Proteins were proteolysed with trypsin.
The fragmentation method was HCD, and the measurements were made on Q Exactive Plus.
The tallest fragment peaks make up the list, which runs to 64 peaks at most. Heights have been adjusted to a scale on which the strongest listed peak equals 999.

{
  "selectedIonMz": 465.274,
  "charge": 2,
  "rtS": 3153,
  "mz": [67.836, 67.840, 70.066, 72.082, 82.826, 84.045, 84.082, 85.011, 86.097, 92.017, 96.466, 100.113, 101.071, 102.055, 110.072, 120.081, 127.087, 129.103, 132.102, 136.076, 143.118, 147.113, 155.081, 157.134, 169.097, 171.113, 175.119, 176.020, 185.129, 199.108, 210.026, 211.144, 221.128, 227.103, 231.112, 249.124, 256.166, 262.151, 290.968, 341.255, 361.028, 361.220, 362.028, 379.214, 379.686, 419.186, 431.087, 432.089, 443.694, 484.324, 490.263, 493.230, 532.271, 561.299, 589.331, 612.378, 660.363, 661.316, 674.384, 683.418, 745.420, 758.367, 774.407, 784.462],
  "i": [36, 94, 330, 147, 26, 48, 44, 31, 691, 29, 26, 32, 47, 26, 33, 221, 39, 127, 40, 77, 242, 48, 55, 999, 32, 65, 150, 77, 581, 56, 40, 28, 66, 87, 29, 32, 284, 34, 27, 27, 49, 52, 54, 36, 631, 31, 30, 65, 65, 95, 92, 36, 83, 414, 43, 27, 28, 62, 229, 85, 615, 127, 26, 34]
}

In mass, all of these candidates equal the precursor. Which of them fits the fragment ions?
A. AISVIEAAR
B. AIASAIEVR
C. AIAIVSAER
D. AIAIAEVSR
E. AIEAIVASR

D: AIAIAEVSR. Number of matched b and y ions: 3 for A, 5 for B, 6 for C, 9 for D and 4 for E.

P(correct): 99%
Fragment ions: 72.08 V immonium, 84.05 E-18 immonium, 86.10 L/I immonium, 102.06 E immonium, 157.13 a2, 175.12 y1, 185.13 b2, 256.17 b3, 262.15 y2, 361.22 y3, 490.26 y4, 561.30 y5, 674.38 y6, 745.42 y7